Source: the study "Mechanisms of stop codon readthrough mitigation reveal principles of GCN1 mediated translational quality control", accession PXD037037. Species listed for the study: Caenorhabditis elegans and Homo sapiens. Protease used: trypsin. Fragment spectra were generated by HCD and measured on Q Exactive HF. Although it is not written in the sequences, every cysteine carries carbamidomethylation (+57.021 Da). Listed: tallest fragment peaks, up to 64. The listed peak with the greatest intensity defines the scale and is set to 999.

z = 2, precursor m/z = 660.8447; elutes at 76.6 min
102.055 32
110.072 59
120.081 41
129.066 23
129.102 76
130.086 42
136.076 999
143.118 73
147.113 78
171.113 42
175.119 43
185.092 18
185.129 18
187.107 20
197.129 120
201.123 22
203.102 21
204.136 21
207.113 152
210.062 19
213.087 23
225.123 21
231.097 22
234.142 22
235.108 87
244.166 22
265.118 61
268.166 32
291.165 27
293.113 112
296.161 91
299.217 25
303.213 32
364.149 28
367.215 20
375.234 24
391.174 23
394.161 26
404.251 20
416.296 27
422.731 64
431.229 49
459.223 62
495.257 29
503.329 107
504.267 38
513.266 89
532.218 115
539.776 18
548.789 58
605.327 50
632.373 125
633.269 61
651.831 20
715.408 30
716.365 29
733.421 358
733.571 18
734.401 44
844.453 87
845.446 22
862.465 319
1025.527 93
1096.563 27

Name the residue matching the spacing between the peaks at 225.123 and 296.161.
The peaks are 71.038 apart, matching alanine (A) with residue mass 71.037.

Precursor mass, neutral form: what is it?
M = (m/z − 1.00728) × 2 = 1319.675 Da.

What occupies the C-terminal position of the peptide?
It is lysine (K).

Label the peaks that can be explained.
y1 147.113; y2 303.213; y3 416.296; y4 503.329; y5 632.373; y6 733.421; y6^2+ 367.215; y7 862.465; y8 1025.527; y8^2+ 513.266; y9 1096.563; y9^2+ 548.789; y10^2+ 605.327; b2 225.123; b3 296.161; b4 459.223; y1-H2O 129.102; y1-NH3 130.086; y6-H2O 715.408; y7-H2O 844.453; y7-H2O^2+ 422.731; y8-H2O^2+ 504.267; y9-H2O^2+ 539.776; b2-H2O 207.113; a2 197.129; a3 268.166; a4 431.229; internal IA 185.129; internal SL 201.123; internal ET-CO 203.102; internal ET-H2O 213.087; internal ET 231.097; internal AY 235.108; internal YE-CO 265.118; internal YE 293.113; internal AYE 364.149; internal YET 394.161; imm. E 102.055; imm. Y 136.076

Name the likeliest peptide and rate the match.
(-17.03)-QIAYETESLRK
Match confidence: 0.99

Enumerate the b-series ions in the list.
b2, b3 and b4.

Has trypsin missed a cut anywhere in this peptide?
Missed cleavages: 1; C-terminal to R10.

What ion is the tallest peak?
m/z: 136.076 | Ion: imm. Y | Description: the immonium ion of tyrosine